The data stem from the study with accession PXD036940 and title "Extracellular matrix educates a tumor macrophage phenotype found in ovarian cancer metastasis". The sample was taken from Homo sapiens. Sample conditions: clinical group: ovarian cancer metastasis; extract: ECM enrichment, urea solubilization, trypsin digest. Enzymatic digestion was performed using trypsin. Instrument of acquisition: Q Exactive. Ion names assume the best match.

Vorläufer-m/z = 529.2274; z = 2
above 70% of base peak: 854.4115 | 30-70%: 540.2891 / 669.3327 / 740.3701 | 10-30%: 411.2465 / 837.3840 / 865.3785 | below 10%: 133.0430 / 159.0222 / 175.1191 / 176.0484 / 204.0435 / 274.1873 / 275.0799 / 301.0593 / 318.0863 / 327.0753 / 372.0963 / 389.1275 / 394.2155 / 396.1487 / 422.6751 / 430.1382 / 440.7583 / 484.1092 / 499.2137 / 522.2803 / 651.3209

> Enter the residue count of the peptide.
A total of 8 residues.

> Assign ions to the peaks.
ion	m/z
Imm-C(cam)	133.0430
y_1	175.1191
a_1	176.0484
b_1	204.0435
y_2	274.1873
b_2-NH3	301.0593
b_2	318.0863
b_3-NH3	372.0963
b_3	389.1275
y_3-NH3	394.2155
internal EEH	396.1487
y_3	411.2465
y_4-H2O	522.2803
y_4	540.2891
y_5-H2O	651.3209
y_5	669.3327
y_6	740.3701
y_7-NH3	837.3840
y_7	854.4115

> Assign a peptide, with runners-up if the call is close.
{"[+43.0058]-C[+57.0215]NAEEHVR": "strong"}

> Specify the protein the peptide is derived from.
Lysosome-associated membrane glycoprotein 1 (LAMP1, P11279), residues 338 to 345.

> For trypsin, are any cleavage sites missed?
No missed cleavages.

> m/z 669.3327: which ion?
The ion at m/z 669.3327 is y_5, corresponding to the last 5 residues (EEHVR), charge 1+.

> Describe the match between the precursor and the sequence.
Computed m/z 529.2276, giving -0.4 ppm error.